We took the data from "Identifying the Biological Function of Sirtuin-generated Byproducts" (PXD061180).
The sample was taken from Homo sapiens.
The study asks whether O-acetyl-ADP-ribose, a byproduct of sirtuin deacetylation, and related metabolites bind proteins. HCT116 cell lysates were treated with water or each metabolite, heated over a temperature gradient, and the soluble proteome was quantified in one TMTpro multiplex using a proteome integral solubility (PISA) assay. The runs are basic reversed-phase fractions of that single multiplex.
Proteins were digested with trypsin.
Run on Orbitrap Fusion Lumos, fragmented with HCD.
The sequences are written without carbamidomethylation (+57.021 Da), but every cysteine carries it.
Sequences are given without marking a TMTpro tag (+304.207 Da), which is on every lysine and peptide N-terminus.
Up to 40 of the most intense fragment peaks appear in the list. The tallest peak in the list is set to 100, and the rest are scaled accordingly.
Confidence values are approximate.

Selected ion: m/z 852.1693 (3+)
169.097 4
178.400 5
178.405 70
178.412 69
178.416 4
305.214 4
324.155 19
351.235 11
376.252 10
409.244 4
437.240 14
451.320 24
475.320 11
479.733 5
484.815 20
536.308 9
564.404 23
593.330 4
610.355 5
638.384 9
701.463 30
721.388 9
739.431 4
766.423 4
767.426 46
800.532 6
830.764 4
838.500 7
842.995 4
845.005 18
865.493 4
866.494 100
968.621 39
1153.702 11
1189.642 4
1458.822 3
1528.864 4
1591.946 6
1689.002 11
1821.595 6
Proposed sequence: AVYEVPPELVGQPAVHLK (secure)
Chemical formula: C107[13C]14H194N24[15N]4O31
Calculated mass: 2553.4816 Da
Precursor mass error: +1.8 ppm
Cleavages seen: 14 of 17
Taxon: Homo sapiens
Observed mass: 2553.486 Da
Peak annotations: 866.494 [b5], 767.426 [b4], 968.621 [y6], 701.463 [y3], 451.320 [y1], 564.404 [y2], 484.815 [y6++], 324.155 [internal PPE], 845.005 [y13++], 437.240 [internal PPEL], 351.235 [y3++], 475.320 [b2], 1153.702 [y8], 1689.002 [y13], 376.252 [b1], 638.384 [b3], 536.308 [internal PPELV], 838.500 [a5], 800.532 [y4], 1591.946 [y12], 739.431 [a4], 1189.642 [b8], 169.097 [internal PA], 593.330 [internal PPELVG], 305.214 [whole tag], 1458.822 [b11]